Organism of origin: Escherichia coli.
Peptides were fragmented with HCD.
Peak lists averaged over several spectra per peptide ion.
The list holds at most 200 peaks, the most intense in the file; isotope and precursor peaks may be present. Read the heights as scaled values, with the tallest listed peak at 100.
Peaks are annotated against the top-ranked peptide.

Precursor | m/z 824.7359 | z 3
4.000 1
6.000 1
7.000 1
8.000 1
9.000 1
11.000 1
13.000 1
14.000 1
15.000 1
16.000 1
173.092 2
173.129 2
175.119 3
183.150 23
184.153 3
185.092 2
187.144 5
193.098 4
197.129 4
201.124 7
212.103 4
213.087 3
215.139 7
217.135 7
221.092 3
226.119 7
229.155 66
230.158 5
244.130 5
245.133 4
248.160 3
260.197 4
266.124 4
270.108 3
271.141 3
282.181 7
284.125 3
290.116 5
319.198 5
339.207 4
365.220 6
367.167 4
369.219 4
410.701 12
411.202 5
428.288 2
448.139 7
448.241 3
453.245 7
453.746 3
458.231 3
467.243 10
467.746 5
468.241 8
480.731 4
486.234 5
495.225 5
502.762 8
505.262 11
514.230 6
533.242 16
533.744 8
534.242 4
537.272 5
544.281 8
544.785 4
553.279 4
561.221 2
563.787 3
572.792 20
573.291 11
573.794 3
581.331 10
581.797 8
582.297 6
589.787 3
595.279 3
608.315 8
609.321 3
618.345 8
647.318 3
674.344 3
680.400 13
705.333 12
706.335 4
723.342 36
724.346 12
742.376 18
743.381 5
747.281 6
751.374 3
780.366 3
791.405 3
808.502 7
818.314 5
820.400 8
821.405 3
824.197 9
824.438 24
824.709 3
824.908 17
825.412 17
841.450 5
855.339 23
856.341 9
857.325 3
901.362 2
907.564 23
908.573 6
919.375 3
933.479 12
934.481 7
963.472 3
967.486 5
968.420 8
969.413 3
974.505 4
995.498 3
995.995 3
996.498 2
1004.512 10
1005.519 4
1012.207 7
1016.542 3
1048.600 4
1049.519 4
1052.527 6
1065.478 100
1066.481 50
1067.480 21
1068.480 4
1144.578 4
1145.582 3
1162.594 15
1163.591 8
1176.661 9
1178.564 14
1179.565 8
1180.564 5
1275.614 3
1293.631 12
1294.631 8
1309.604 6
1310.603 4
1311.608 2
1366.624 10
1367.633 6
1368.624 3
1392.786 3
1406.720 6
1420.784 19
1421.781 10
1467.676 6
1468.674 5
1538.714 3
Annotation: y2 (248.160); y3 (319.198); y4 (448.241); y5 (505.262); y6 (618.345); b3 (266.124); b6 (495.225); b7 (608.315); b8 (723.342); b9 (820.400); b9^2 (410.701); b10 (933.479); b10^2 (467.243); b11 (1004.512); b11^2 (502.762); b12^2 (553.279); b13 (1162.594); b13^2 (581.797); b14 (1293.631); b14^2 (647.318); b15 (1406.720); y5-H2O^2 (244.130); b8-H2O (705.333); b12-H2O^2 (544.281); b13-H2O (1144.578); b13-H2O^2 (572.792); b14-H2O (1275.614); b16-H2O^2 (751.374); int(PLA) (282.181); int(TGM) (290.116); int(HTGA) (367.167); b9^2 13C (411.202); b10^2 13C (467.746); b12-H2O^2 13C (544.785); b13-H2O^2 13C (573.291); b13-H2O^2 13C2 (573.794); b13^2 13C (582.297); b7 13C (609.321); b8-H2O 13C (706.335); b8 13C (724.346); b9 13C (821.405); b10 13C (934.481); b11 13C (1005.519); b13-H2O 13C (1145.582); b13 13C (1163.591); b14 13C (1294.631)
Likeliest peptide: AGHTGALDPLATGMLP[+15.9949]IC[+119.0041]LGEATK (likely, 75%); else AGHTGALDPLATGM[+15.9949]LPIC[+119.0041]LGEATK (unlikely, 25%)
The peaks do not settle the modification site.
Taxon: Escherichia coli